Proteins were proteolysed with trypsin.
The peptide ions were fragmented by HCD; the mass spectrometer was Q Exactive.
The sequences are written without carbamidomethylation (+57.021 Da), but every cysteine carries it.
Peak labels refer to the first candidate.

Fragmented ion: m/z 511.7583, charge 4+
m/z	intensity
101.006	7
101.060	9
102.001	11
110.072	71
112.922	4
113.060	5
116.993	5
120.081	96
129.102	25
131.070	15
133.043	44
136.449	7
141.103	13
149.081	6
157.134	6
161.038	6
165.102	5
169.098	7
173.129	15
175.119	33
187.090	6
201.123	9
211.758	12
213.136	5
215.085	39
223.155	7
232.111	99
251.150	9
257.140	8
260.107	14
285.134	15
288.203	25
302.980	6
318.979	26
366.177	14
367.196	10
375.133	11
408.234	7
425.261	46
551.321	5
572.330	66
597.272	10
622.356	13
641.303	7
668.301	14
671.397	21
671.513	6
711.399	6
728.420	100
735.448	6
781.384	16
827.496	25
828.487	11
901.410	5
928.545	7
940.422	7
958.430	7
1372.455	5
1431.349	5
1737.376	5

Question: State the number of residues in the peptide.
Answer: It contains 17 residues.

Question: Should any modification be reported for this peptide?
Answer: No modifications to list.

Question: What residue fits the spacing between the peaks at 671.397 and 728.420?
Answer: The peaks are 57.023 apart, matching glycine (G) with residue mass 57.021.

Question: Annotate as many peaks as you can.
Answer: 175.119 (y1 +R); 288.203 (y2 +L); 425.261 (y3 +H); 213.136 (y3++); 572.330 (y4 +F); 671.397 (y5 +V); 728.420 (y6 +G); 827.496 (y7 +V); 928.545 (y8 +T); 260.107 (b2 +CV); 375.133 (b3 +D); 408.234 (y3-NH3); 711.399 (y6-NH3); 133.043 (a1); 232.111 (a2); 173.129 (TV-CO internal); 201.123 (TV internal); 223.155 (LH-CO internal); 251.150 (LH internal); 257.140 (HF-CO internal); 285.134 (HF internal); 366.177 (DLH internal); 110.072 (immonium H); 120.081 (immonium F)

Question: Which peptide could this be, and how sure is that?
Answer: CVDLHFQDTTVGVFHLR
Probability correct: 0.99

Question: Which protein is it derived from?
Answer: Stabilin-2 (STAB2, Q8WWQ8), residues 2187 to 2203.

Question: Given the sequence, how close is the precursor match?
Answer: Theoretical m/z 511.7572; mass error +2.2 ppm.